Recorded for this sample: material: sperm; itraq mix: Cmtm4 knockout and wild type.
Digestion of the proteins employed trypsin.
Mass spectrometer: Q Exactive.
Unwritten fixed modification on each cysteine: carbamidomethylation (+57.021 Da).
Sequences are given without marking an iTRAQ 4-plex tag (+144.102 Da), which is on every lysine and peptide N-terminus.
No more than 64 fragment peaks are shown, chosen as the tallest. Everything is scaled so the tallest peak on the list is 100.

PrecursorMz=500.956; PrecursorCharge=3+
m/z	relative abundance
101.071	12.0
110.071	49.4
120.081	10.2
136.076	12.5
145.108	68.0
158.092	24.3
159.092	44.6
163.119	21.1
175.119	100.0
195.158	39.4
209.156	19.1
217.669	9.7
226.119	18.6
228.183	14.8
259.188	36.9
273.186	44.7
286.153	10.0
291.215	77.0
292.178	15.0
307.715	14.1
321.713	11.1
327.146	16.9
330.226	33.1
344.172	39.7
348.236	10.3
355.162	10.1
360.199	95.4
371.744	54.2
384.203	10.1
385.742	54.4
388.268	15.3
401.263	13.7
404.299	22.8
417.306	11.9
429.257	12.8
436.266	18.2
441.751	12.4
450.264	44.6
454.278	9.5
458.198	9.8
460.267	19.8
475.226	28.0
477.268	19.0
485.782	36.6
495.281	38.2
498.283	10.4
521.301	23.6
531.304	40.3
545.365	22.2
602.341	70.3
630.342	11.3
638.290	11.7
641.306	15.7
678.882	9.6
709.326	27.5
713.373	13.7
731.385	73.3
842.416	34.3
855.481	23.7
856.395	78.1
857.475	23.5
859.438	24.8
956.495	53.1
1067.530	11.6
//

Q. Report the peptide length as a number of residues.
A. 10 residues in total.

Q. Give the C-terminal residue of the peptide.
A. R, arginine.

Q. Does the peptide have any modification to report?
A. Nope.

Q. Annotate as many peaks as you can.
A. y1 175.12; y3 460.27; y4 531.30; y5 602.34; y6 731.39; y7 859.44; y8 956.50; b1 417.31; b1++ 209.16; b2 545.37; b2++ 273.19; b3++ 321.71; b4++ 385.74; b5++ 450.26; b6++ 485.78; b7++ 521.30; y1-NH3 158.09; y2-NH3 344.17; y6-H2O 713.37; y7-NH3 842.42; y9-NH3 1067.53; b5-NH3++ 441.75; b6-NH3++ 477.27; prec-NH3+++ 495.28; int QP 226.12; int VW 286.15; int PQE 355.16; Imm-Q 101.07; Imm-W 159.09; whole tag 145.11

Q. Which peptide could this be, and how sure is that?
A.
1. KQPQEAAVWR (0.99)

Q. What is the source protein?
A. Prenylcysteine oxidase 1-like (Pcyox1l, Q8C7K6), residues 387 to 396.

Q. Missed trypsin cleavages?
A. 1: after K1.

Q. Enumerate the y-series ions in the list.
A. y1, y3, y4, y5, y6, y7 and y8.